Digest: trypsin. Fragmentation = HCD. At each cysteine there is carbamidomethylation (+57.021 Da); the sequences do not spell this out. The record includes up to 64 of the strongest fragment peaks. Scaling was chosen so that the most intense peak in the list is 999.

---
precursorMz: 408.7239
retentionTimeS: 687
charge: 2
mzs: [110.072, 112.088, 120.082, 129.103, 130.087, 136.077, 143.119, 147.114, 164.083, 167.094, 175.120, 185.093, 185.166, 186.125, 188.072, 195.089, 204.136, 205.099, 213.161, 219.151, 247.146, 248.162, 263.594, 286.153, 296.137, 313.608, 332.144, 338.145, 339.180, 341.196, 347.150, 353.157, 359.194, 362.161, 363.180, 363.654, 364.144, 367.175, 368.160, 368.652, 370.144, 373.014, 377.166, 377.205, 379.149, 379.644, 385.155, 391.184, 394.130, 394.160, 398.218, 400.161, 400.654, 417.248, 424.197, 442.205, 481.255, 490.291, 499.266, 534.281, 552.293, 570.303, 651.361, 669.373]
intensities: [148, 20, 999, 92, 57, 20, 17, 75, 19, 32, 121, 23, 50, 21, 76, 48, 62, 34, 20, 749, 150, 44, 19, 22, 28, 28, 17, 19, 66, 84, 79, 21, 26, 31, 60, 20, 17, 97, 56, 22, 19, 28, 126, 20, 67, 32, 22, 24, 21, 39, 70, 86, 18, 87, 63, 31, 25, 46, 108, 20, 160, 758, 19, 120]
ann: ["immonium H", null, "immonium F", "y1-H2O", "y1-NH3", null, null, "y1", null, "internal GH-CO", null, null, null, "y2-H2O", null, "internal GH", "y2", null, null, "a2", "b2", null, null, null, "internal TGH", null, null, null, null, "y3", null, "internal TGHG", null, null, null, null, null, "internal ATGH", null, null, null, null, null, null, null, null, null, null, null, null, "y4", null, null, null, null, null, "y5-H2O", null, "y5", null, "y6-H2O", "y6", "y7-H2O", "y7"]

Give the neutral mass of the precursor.
It comes to 815.433 Da, via (m/z − 1.00728) × 2.

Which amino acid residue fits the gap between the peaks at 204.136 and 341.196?
The distance between the peaks is 137.060, which fits the residue mass of histidine (H), 137.059.

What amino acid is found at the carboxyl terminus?
Residue: lysine (K).

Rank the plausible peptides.
FVATGHGK (0.99)